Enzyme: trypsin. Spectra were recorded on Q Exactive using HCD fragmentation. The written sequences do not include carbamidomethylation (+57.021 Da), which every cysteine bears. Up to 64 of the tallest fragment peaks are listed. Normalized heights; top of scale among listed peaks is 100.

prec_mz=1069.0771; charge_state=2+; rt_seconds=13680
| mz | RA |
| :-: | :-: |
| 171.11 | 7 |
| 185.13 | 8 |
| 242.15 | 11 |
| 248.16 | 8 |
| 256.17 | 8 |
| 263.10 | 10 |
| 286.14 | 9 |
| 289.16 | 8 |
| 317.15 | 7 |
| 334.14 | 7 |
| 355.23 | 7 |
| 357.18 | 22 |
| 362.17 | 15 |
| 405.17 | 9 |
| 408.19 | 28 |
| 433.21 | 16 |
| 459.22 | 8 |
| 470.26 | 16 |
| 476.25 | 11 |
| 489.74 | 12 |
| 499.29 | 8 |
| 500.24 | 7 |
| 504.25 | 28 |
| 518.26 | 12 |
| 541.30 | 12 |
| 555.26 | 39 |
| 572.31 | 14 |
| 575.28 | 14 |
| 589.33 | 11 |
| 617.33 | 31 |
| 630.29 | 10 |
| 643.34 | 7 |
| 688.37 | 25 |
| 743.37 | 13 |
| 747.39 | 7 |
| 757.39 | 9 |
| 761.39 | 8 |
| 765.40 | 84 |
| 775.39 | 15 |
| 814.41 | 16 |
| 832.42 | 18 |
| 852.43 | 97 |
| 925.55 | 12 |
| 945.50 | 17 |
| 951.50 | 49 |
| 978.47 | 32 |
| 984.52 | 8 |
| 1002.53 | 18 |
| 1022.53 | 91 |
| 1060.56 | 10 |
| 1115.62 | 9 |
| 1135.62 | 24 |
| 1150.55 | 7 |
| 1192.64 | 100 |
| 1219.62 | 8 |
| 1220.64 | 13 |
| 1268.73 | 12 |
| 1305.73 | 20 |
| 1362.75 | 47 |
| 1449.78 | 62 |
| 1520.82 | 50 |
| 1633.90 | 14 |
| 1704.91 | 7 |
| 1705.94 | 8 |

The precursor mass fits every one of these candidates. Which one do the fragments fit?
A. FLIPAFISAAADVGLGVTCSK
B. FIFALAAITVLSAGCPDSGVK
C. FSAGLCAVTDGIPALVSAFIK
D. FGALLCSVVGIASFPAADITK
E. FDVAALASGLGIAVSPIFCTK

The peptide is FDVAALASGLGIAVSPIFCTK (E). Ion types: b and y; matched: 1 for A, 0 for B, 1 for C, 1 for D and 25 for E.

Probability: 0.99
Fragment matches: int VA 171.11, int AL 185.13, int VAA 242.15, y(2) 248.16, int AAL 256.17, b(2) 263.10, int DVA 286.14, int VAAL 355.23, int DVAA 357.18, b(3) 362.17, y(3) 408.19, b(4) 433.21, a(5) 476.25, b(5) 504.25, y(4) 555.26, b(6) 617.33, b(7) 688.37, y(6)-H2O 747.39, b(8)-H2O 757.39, y(6) 765.40, b(8) 775.39, b(9)-H2O 814.41, b(9) 832.42, y(7) 852.43, b(10) 945.50, y(8) 951.50, b(11)-H2O 984.52, b(11) 1002.53, y(9) 1022.53, parent-NH3++ 1060.56, b(12) 1115.62, y(10) 1135.62, y(11) 1192.64, y(12) 1305.73, y(13) 1362.75, y(14) 1449.78, y(15) 1520.82, y(16) 1633.90